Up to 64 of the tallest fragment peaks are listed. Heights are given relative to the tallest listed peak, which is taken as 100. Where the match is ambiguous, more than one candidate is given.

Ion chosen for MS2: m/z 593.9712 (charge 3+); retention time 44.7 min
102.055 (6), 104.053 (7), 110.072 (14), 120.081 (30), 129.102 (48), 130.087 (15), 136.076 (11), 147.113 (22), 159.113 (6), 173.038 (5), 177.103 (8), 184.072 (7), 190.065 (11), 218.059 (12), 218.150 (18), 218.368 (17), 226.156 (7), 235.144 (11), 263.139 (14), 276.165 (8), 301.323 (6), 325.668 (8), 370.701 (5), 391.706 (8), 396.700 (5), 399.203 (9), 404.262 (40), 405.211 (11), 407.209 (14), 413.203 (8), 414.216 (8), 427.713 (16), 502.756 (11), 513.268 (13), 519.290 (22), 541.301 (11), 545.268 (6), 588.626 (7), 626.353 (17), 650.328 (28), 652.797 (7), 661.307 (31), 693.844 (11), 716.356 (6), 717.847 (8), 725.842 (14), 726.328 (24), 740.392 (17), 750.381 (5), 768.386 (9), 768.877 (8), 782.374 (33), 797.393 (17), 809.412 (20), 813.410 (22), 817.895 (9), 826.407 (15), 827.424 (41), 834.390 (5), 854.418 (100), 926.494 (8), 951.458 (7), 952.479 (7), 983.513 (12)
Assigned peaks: y7 (854.418) | y1-H2O (129.102) | b8 (827.424) | y3 (404.262) | imm F (120.081) | y5 (650.328) | y1 (147.113) | y4 (519.290) | b8-H2O (809.412) | y6 (797.393) | b6 (626.353) | b7 (740.392) | y7++ (427.713) | y15++ (826.407) | y1-NH3 (130.087) | b5 (513.268) | b10 (983.513) | b8-H2O++ (405.211) | y15-NH3++ (817.895) | y6++ (399.203) | b8++ (414.216) | y14-H2O++ (768.877) | y5++ (325.668) | b9 (926.494) | imm M (104.053) | b2 (226.156) | imm E (102.055) | b7++ (370.701)
Putative IDs:
* KPEGTINSVGFMDTRK (confident, 99%)
Elemental formula: C76H126N22O25S
Monoisotopic mass: 1778.8985 Da
Mass error: -3.8 ppm
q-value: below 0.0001
From protein: Signal-induced proliferation-associated 1-like protein 1 (Sipa1l1, Q8C0T5)
Location: 1468-1483
Taxon: Mus musculus
Precursor neutral mass: 1778.892 Da
Order not fixed by the main ion series: E3-T5, T14-R15

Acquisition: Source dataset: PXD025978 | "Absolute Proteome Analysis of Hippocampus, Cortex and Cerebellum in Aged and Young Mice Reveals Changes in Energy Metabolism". Sample organism: Mus musculus. Recorded for this sample: strain: C57BL/10J; extract: SDS lysate, MED FASP LysC and trypsin digest. Digestion was done with trypsin. Recorded with HCD fragmentation (instrument: Q Exactive HF).